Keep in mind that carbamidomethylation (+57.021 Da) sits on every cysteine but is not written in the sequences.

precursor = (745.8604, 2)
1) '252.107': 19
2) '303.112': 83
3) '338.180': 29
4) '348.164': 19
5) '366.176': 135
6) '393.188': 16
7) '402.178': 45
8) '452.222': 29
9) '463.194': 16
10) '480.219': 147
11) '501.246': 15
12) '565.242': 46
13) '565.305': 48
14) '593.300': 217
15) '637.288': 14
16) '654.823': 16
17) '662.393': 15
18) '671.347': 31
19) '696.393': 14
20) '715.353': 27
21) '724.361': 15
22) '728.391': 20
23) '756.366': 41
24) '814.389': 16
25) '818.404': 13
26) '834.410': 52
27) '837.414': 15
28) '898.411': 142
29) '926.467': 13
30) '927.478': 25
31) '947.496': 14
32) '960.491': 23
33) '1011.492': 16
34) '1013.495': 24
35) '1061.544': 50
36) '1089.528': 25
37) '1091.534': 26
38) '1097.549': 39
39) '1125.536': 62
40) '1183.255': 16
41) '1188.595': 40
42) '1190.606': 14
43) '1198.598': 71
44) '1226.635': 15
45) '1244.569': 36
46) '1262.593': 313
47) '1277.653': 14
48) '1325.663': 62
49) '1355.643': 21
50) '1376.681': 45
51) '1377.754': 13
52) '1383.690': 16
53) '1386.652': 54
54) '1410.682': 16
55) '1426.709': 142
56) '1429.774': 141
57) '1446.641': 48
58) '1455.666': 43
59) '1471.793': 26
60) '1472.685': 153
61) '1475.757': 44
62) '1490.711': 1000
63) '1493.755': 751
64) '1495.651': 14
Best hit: DIHNIYGLYVHM(ox), probability 99%
PTMs: oxidation on M12 | Molecular formula: C68H99N17O19S | Precursor mass error: +2.6 ppm | Intensity explained: 59% | Bonds covered: 9 of 11 | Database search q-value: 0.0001 | Protein match: Neutral alpha-glucosidase AB (Ganab, Q8BHN3) | Position in protein: 570-581 | Neutral mass: 1489.706 Da | Residues the ladder does not order: D1-I2, G7-L8
Peak labels: 303.112: y2, 338.180: a3, 348.164: b3-H2O, 366.176: b3, 402.178: y3, 452.222: a4, 463.194: b4-NH3, 480.219: b4, 501.246: y4-CH4SO, 565.242: y4, 565.305: a5, 593.300: b5, 654.823: b11-NH3++, 671.347: y6-CH4SO, 756.366: b6, 834.410: y7-CH4SO, 898.411: y7, 926.467: b8, 947.496: y8-CH4SO, 1011.492: y8, 1061.544: a9, 1089.528: b9, 1125.536: y9, 1188.595: b10, 1198.598: y10-CH4SO, 1262.593: y10, 1325.663: b11, 1490.711: p

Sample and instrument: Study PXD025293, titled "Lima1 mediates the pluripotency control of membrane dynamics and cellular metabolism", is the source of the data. The sample material stems from Mus musculus. Conditions of this sample: treatment: proximity-dependent biotinylation of Lima1 interactors; extract: anti-biotin antibody enrichment of biotinylated peptides. Protein digestion was performed with trypsin. Run on timsTOF Pro. Processing: isotope clusters collapsed and converted to charge 1; other peaks left as measured.